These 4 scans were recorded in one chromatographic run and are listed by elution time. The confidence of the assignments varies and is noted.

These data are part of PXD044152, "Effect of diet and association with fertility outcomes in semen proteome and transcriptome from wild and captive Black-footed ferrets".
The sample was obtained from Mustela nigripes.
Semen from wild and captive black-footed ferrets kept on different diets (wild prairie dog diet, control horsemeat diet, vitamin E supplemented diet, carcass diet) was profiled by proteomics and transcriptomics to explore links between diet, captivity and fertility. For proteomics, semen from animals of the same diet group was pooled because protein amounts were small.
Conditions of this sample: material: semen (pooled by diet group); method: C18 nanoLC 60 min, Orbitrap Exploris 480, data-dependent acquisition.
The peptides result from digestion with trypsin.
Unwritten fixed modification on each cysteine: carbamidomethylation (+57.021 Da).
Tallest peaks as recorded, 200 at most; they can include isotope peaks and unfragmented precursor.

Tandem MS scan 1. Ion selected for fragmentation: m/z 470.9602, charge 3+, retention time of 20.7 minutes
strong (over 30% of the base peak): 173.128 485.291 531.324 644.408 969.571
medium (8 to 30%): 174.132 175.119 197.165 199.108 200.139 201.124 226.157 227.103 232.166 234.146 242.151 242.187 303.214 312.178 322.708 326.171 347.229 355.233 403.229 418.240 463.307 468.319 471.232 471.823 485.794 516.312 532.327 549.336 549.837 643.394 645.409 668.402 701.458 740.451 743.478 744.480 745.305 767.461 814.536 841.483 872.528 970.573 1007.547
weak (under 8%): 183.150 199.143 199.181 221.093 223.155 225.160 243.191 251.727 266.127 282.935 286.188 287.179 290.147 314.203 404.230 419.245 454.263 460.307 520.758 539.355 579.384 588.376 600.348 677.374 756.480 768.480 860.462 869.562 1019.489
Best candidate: SLLKPEVIIDRK
P(correct): 99%
Precursor error: -1.3 ppm; Explained intensity: 63%; Bond coverage: 9 of 11; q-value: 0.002; Specificity: one end was not made by the enzyme; Residues the ladder does not order: S1-L2, R11-K12
Labelled peaks: 173.13 (a2) | 174.13 (a2 isotope) | 199.11 (internal PE-28) | 201.12 (b2) | 226.16 (internal KP) | 227.10 (internal PE) | 242.19 (internal LK) | 243.19 (internal LK isotope) | 286.19 (y2-17) | 303.21 (y2) | 314.20 (b3) | 322.71 (y5(2+)) | 326.17 (internal PEV) | 418.24 (y3) | 419.25 (y3 isotope) | 454.26 (internal KPEV) | 485.29 (y8(2+)) | 485.79 (y8(2+) isotope) | 531.32 (y4) | 532.33 (y4 isotope) | 539.36 (b5) | 549.34 (y9(2+)) | 549.84 (y9(2+) isotope) | 644.41 (y5) | 645.41 (y5 isotope) | 668.40 (b6) | 743.48 (y6) | 744.48 (y6 isotope) | 767.46 (b7) | 872.53 (y7) | 969.57 (y8) | 970.57 (y8 isotope)

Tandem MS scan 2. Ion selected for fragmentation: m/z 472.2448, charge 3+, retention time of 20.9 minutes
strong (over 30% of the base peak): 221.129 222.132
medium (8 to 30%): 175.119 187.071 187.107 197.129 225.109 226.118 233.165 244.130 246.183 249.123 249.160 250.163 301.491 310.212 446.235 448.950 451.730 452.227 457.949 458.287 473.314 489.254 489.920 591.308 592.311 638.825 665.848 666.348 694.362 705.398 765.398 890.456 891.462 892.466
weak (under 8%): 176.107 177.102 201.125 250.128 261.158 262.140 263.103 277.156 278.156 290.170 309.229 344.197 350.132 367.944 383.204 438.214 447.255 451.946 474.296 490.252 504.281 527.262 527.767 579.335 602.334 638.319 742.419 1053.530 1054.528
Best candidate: TFLYGELSNKN(+0.98)K
P(correct): 55%
Could also be: TFLYGELSN(+0.98)KNK - 45%
Labelled peaks (first sequence): 187.11 (y3-17(2+)) | 221.13 (a2) | 222.13 (a2 isotope) | 244.13 (y4-17(2+)) | 249.12 (b2) | 250.13 (b2 isotope) | 262.14 (y2) | 344.20 (b3-18) | 350.13 (internal YGE) | 504.28 (y4) | 527.26 (y9(2+)) | 527.77 (y9(2+) isotope) | 591.31 (y5) | 592.31 (y5 isotope) | 890.46 (y8) | 891.46 (y8 isotope) | 892.47 (y8 2nd isotope) | 1053.53 (y9) | 1054.53 (y9 isotope)

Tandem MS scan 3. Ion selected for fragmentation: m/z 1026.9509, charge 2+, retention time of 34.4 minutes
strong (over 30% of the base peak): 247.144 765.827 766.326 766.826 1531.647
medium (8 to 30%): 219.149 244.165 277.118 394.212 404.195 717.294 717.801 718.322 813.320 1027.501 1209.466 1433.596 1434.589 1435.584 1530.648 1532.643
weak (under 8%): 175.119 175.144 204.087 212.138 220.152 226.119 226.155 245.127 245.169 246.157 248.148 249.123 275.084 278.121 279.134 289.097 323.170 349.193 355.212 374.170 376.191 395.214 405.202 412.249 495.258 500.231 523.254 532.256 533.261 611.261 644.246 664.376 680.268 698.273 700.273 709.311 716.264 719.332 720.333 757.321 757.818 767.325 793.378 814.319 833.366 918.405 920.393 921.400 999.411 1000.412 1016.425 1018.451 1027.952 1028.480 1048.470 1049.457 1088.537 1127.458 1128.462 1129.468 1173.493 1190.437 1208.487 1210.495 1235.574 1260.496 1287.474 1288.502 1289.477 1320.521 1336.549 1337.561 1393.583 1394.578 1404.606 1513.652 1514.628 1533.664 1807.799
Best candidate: FVFEPPQCQSDWQCPK
P(correct): 99%
Precursor error: +0.1 ppm; Explained intensity: 74%; Bond coverage: 11 of 15; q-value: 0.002; Specificity: one end was not made by the enzyme; Residues the ladder does not order: F1-V2, C8-Q9, D11-W12, P15-K16
Labelled peaks: 219.15 (a2) | 220.15 (a2 isotope) | 226.12 (internal PQ) | 226.16 (y2-18) | 244.17 (y2) | 245.17 (y2 isotope) | 247.14 (b2) | 248.15 (b2 isotope) | 249.12 (internal FE-28) | 277.12 (internal FE) | 278.12 (internal FE isotope) | 289.10 (internal QC) | 323.17 (internal PPQ) | 374.17 (internal FEP) | 394.21 (b3) | 395.21 (b3 isotope) | 404.20 (y3) | 405.20 (y3 isotope) | 495.26 (a4) | 523.25 (b4) | 532.26 (y4) | 533.26 (y4 isotope) | 611.26 (internal PPQCQ) | 716.26 (internal PQCQSD) | 717.29 (y11(2+)) | 717.80 (y11(2+) isotope) | 757.32 (y12-17(2+)) | 757.82 (y12-17(2+) isotope) | 765.83 (y12(2+)) | 766.33 (y12(2+) isotope) | 766.83 (y12(2+) 2nd isotope) | 767.33 (y12(2+) 3rd isotope) | 833.37 (y6) | 920.39 (y7) | 921.40 (y7 isotope) | 1018.45 (prec-17(2+)) | 1208.49 (y9) | 1336.55 (y10) | 1337.56 (y10 isotope) | 1433.60 (y11) | 1434.59 (y11 isotope) | 1435.58 (y11 2nd isotope) | 1530.65 (y12) | 1531.65 (y12 isotope) | 1532.64 (y12 2nd isotope)

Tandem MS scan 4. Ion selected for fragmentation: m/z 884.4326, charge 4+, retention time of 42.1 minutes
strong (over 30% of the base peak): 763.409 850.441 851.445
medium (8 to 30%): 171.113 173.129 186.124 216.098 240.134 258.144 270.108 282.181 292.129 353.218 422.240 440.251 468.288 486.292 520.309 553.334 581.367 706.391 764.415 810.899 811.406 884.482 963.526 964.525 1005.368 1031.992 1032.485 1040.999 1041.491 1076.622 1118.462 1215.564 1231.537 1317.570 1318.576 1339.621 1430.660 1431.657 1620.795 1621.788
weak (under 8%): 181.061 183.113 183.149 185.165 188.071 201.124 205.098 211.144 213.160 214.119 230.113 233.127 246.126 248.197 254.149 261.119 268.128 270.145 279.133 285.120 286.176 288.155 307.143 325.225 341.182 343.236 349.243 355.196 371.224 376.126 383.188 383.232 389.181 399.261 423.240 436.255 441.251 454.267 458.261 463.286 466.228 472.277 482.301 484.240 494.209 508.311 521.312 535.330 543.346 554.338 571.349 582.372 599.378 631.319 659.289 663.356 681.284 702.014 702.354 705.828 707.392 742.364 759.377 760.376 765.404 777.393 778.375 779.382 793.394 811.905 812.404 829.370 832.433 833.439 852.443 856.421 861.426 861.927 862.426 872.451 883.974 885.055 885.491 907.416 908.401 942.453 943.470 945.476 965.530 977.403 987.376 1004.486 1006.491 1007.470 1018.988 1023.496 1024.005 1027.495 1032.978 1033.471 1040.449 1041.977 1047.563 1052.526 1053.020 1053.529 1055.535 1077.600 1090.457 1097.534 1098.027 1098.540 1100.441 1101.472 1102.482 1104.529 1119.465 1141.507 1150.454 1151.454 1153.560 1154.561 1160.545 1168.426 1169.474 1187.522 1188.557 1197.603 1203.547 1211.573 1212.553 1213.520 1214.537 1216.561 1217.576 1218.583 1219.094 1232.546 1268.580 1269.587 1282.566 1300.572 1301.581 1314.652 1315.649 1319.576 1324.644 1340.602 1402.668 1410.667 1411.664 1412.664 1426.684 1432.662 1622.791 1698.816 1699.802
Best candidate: SQCLAEVERDELPGDLTPLAADFVEDKEVCK at M+1
P(correct): 90%
Explained intensity: 20%; Bond coverage: 16 of 30; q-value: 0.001; Residues the ladder does not order: S1-Q2, L4-E11, P13-L16, P18-L19, E28-V29, C30-K31
Labelled peaks: 216.10 (b2) | 268.13 (y4(2+)) | 307.14 (y2) | 376.13 (b3) | 389.18 (y3-17) | 659.29 (b11(2+)) | 663.36 (y5) | 702.01 (y19(3+)) | 702.35 (y19(3+) isotope) | 705.83 (y12(2+)) | 778.38 (y6) | 779.38 (y6 isotope) | 810.90 (y14(2+)) | 811.41 (y14(2+) isotope) | 811.91 (y14(2+) 2nd isotope) | 812.40 (y14(2+) 3rd isotope) | 861.43 (y15(2+)) | 861.93 (y15(2+) isotope) | 862.43 (y15(2+) 2nd isotope) | 907.42 (y7) | 1006.49 (y8) | 1052.53 (y19(2+)) | 1053.02 (y19(2+) isotope) | 1053.53 (y19(2+) 2nd isotope) | 1153.56 (y9) | 1154.56 (y9 isotope) | 1268.58 (y10) | 1269.59 (y10 isotope) | 1317.57 (b11) | 1318.58 (b11 isotope) | 1319.58 (b11 2nd isotope) | 1339.62 (y11) | 1402.67 (a12) | 1410.67 (y12) | 1411.66 (y12 isotope) | 1412.66 (y12 2nd isotope) | 1430.66 (b12) | 1431.66 (b12 isotope) | 1432.66 (b12 2nd isotope) | 1620.80 (y14) | 1621.79 (y14 isotope) | 1622.79 (y14 2nd isotope)